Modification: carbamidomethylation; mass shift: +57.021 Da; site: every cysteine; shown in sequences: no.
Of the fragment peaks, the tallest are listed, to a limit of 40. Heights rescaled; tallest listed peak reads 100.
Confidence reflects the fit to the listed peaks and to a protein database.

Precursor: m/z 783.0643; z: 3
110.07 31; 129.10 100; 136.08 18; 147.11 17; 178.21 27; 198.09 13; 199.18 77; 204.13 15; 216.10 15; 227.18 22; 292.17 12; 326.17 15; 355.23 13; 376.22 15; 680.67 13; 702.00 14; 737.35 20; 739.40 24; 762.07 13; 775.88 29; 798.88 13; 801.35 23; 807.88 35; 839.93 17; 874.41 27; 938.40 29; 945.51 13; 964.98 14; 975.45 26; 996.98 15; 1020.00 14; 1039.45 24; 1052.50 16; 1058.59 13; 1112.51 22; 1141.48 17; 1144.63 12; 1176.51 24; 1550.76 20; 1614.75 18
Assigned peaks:
m/z 147.11: y1 +K
m/z 204.13: y2 +G
m/z 801.35: y7
m/z 938.40: y8 +H
m/z 1039.45: y9 +T
m/z 1176.51: y10 +H
m/z 1614.75: y14
m/z 807.88: y14^2+
m/z 996.98: y17^2+ +SYK
m/z 227.18: b2 +II
m/z 355.23: b3 +Q
m/z 945.51: b8
m/z 1058.59: b9 +I
m/z 129.10: y1-H2O
m/z 737.35: y7-CH4SO
m/z 874.41: y8-CH4SO
m/z 975.45: y9-CH4SO
m/z 1112.51: y10-CH4SO
m/z 1550.76: y14-CH4SO
m/z 775.88: y14-CH4SO^2+
m/z 798.88: y14-H2O^2+
m/z 964.98: y17-CH4SO^2+
m/z 1052.50: y18-NH3^2+
m/z 199.18: a2
m/z 198.09: QS-H2O internal
m/z 216.10: QS internal
m/z 292.17: YK internal
m/z 326.17: PDI internal
m/z 110.07: H immonium
m/z 136.08: Y immonium
Leading candidate: IIQSYKPDIIHTHSEFSM(ox)GK
Match probability: 99%
Other possibilities: none
Chemical formula: C105H163N27O32S
Calculated mass: 2346.1678 Da
Error: +1.4 ppm
Matched intensity: 81%
Bond coverage: 11 of 19
Measured neutral mass: 2346.171 Da

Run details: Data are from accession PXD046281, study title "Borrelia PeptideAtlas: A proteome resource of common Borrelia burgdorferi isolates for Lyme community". This one is from Borreliella burgdorferi. Recorded for this sample: run type: fraction series; strain: B31-5A4; extract: total proteome, high pH reversed-phase fractionation; fraction: fraction 10.